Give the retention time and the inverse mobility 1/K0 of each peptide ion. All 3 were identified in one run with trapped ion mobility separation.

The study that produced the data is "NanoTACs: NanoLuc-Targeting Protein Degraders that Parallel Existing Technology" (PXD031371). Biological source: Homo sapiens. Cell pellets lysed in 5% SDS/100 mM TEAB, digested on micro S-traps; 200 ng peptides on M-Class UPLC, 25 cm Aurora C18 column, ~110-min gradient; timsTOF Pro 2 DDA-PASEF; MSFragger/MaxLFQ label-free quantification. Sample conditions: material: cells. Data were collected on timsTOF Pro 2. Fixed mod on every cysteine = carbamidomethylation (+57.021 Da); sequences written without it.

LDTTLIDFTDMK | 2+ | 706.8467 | 96.2 min | 0.980
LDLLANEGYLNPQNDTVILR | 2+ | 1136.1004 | 103.5 min | 1.255
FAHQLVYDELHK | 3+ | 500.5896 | 53.5 min | 0.787